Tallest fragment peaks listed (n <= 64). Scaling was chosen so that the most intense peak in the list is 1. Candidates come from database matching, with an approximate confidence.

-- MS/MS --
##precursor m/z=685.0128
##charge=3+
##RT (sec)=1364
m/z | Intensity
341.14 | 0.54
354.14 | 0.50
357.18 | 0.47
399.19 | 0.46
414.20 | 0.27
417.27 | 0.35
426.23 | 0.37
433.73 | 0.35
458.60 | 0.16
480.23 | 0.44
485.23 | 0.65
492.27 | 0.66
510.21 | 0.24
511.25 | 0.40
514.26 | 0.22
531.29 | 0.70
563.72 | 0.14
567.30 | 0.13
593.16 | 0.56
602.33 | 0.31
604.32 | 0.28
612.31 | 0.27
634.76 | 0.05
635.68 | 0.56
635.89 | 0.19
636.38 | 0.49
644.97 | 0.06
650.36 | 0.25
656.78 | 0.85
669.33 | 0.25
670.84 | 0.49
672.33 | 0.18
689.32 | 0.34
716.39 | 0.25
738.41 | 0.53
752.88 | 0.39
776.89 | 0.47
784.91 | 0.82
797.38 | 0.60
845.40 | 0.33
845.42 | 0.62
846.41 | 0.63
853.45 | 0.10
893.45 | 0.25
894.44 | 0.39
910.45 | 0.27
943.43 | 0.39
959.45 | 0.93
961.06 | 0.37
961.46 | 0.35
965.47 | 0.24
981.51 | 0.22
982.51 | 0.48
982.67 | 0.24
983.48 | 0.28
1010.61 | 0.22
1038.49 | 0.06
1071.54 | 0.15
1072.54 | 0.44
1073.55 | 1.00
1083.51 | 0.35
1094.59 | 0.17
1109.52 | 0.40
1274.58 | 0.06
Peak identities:
y5: 531.29
y6 +A: 602.33
y8 +EN: 845.40
y9 +N: 959.45
y9^2: 480.23
y10 +I: 1072.54
y15^2: 784.91
b5: 485.23
b7 +PS: 669.33
b8 +Q: 797.38
b9 +L: 910.45
b10 +A: 981.51
b11 +I: 1094.59
y5-17: 514.26
y19-18^2: 961.46
b9-17: 893.45
int. INE: 357.18
int. PSQL: 426.23
Best hit: IGANEPSQLAINENAN[Deamidated]GLAR
Conf.: 0.80
Precursor neutral mass: 2052.017 Da

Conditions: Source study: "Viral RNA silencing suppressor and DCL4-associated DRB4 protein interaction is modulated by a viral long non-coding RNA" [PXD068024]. Source organism: Nicotiana benthamiana. Sample details: material: leaf; treatment: TurboID-EYFP-p14 (bait); extract: streptavidin enrichment of biotinylated proteins; dose: 200 µM biotin; time: 40 h post-infiltration plus 6 h biotin; method: timsTOF Pro 2, DDA. The proteins underwent trypsin digestion.